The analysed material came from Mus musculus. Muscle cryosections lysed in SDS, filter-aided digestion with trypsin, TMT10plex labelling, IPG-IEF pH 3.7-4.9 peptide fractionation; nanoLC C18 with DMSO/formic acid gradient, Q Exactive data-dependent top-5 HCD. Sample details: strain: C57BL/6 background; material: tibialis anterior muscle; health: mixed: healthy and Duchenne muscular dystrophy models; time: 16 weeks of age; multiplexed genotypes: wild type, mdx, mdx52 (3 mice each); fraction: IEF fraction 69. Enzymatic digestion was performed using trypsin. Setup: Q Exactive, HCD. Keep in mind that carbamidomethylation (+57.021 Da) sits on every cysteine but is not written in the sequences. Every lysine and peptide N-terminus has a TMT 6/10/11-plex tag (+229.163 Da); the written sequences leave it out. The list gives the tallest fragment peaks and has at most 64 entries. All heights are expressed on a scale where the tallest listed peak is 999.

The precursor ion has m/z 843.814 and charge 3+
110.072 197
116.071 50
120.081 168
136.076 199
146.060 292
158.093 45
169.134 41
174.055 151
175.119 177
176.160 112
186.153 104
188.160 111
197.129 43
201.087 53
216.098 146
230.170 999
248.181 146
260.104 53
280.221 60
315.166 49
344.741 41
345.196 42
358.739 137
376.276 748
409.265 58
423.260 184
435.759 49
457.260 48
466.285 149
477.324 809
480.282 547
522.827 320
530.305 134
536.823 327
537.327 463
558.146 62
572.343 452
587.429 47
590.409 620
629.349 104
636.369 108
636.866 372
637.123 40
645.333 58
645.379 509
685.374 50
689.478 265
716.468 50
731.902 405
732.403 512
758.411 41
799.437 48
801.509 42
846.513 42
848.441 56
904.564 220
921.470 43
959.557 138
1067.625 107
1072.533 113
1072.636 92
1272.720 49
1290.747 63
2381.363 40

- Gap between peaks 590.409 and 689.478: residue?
  Gap: 99.069 | Match: valine (V) | Residue mass: 99.068

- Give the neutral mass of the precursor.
  From (m/z − 1.00728) × 3 we get 2528.420 Da.

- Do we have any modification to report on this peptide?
  Yes, the following: oxidation to kynurenine on W8.

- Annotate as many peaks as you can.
  230.170 cleaved tag, 477.324 y2, 376.276 y1, 590.409 y3, 480.282 b4^2+, 732.403 b8^2+ M+1, 572.343 b6^2+, 731.902 b8^2+, 636.866 b7^2+, 536.823 b5^2+, 689.478 y4, 904.564 y6, 136.076 immonium Y, 423.260 b3^2+, 216.098 int SQ, 959.557 b4, 358.739 b2^2+, 1067.625 y7, 629.349 y8^2+, 1072.636 b5, 848.441 b10-NH3^2+, 201.087 int AE, 716.468 b2, 1272.720 b7, 315.166 int SQV, 587.429 b1

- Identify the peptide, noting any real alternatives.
  KEENLAEW[Trp->Kynurenin]YSQVITK, probability 90%

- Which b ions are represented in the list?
  b1, b2, b3, b4, b5, b6, b7 and b8.

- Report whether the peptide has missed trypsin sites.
  After K1; 1 in total.

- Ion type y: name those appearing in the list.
  y1, y2, y3, y4, y6, y7 and y8.

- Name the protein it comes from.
  Bifunctional glutamate/proline--tRNA ligase (Eprs1, Q8CGC7), residues 1020 to 1034.